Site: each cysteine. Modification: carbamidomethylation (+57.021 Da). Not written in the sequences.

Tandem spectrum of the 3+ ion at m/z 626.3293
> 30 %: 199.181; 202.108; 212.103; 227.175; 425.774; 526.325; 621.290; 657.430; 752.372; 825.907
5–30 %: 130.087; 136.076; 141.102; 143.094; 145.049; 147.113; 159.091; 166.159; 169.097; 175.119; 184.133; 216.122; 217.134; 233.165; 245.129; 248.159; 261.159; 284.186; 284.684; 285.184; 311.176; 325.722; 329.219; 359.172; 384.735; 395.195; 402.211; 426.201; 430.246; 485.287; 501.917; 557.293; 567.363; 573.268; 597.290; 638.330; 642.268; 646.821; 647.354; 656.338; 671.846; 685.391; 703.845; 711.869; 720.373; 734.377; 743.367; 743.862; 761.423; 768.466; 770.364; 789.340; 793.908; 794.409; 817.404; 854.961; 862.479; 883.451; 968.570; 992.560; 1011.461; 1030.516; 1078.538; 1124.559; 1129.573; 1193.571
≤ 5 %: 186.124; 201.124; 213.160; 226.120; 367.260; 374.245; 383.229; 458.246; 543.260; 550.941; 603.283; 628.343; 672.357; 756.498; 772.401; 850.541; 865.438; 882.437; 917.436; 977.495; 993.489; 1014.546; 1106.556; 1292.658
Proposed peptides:
1) LLFPNVDTDKLPEM(+15.99)TK, 99%
Theoretical neutral mass: 1875.9652 Da
Share of listed intensity explained: 44%
Source protein: Ferredoxin--nitrite reductase, chloroplastic (Esi_0003_0129, D7FVZ4)
Protein positions: 486-501
Taxon: Ectocarpus siliculosus
Matched peaks: 130.087 y1-17; 147.113 y1; 199.181 a2; 227.175 b2; 248.159 y2; 359.172 int. FPN; 374.245 b3; 395.195 y3; 426.201 int. PNVD; 501.917 y13(3+); 550.941 y14(3+); 557.293 y5-64; 597.290 y10(2+); 603.283 y5-18; 621.290 y5; 646.821 y11(2+); 671.846 y12-64(2+); 703.845 y12(2+); 720.373 y13-64(2+); 734.377 y6; 743.367 y13-18(2+); 743.862 y13-17(2+); 752.372 y13(2+); 793.908 y14-64(2+); 794.409 y14-64(2+)+i; 825.907 y14(2+); 862.479 y7; 882.437 y15(2+); 883.451 b8-17; 977.495 y8; 1014.546 y9-64; 1078.538 y9; 1129.573 y10-64; 1193.571 y10

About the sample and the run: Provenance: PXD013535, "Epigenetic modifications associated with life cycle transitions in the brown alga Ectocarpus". The material is from Ectocarpus siliculosus. Recorded for this sample: strain: Ec32; material: histones from isolated nuclei; extract: acid-extracted histones, SDS-PAGE gel band, protease digest. Proteins were proteolysed with trypsin. Spectra were recorded on Q Exactive HF-X using HCD fragmentation.